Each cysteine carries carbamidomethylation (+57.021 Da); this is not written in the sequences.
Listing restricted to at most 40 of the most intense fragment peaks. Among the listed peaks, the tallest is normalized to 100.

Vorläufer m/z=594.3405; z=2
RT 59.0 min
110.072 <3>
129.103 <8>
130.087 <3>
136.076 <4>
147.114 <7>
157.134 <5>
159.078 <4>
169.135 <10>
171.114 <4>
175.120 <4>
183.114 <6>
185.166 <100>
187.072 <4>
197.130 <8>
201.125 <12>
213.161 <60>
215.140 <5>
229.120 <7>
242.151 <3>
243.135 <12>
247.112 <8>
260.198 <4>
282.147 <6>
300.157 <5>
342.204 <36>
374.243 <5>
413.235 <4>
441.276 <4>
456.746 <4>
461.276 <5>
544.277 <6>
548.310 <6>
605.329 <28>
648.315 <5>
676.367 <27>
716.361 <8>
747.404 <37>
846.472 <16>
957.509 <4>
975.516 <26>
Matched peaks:
147.114 → y1 +K
260.198 → y2 +L
374.243 → y3 +N
461.276 → y4 +S
548.310 → y5 +S
605.329 → y6 +G
676.367 → y7 +A
747.404 → y8 +A
846.472 → y9 +V
975.516 → y10 +Q[+0.9840]
213.161 → b2 +VI
342.204 → b3 +Q[+0.9840]
441.276 → b4 +V
129.103 → y1-H2O
130.087 → y1-NH3
957.509 → y10-H2O
185.166 → a2
171.114 → internal VA
201.125 → internal Q[+0.9840]V-CO
215.140 → internal IQ[+0.9840]-CO
229.120 → internal Q[+0.9840]V
242.151 → internal VAA
243.135 → internal IQ[+0.9840]
300.157 → internal Q[+0.9840]VA
Sequence: VIQ[+0.9840]VAAGSSNLK
Probability: 99%
Next best: -
Error: +9.0 ppm
Protein match: Aldehyde dehydrogenase, mitochondrial (ALDH2, P05091)
Measured neutral mass: 1186.666 Da

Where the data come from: The sample under study is from Homo sapiens. Digest: trypsin. Fragmentation was carried out by HCD.